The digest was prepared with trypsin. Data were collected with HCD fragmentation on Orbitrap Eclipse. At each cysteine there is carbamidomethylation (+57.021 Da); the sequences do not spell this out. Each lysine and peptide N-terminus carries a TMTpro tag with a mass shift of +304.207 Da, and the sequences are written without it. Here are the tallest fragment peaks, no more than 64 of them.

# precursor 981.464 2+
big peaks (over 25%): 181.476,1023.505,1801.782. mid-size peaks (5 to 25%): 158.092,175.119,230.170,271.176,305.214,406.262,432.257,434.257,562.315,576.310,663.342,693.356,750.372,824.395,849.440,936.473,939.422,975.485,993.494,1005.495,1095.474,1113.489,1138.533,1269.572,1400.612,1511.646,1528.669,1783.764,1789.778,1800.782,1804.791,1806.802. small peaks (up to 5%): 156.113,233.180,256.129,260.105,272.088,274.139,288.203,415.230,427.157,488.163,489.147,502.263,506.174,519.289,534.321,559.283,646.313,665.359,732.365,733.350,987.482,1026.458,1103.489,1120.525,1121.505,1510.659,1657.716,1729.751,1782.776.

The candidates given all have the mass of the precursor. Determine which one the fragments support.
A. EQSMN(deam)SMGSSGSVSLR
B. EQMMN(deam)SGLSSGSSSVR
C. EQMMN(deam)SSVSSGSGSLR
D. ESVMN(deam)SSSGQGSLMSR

C (EQMMN(deam)SSVSSGSGSLR).

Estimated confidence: almost certain, 99%
Fragment annotation: 175.119 y1, 288.203 y2, 432.257 y4, 519.289 y5, 576.310 y6, 663.342 y7, 750.372 y8, 849.440 y9, 936.473 y10, 1023.505 y11, 1138.533 y12, 1269.572 y13, 1400.612 y14, 1528.669 y15, 434.257 b1, 562.315 b2, 693.356 b3, 824.395 b4, 939.422 b5, 1026.458 b6, 1113.489 b7, 158.092 y1-NH3, 271.176 y2-NH3, 415.230 y4-NH3, 502.263 y5-NH3, 559.283 y6-NH3, 646.313 y7-NH3, 732.365 y8-H2O, 733.350 y8-NH3, 1005.495 y11-H2O, 1120.525 y12-H2O, 1121.505 y12-NH3, 1510.659 y15-H2O, 1511.646 y15-NH3, 1095.474 b7-H2O, 406.262 a1, 534.321 a2, 665.359 a3, 256.129 SSV-H2O internal, 260.105 QM internal, 274.139 SSV internal, 506.174 QMMN(deam) internal, 305.214 intact tag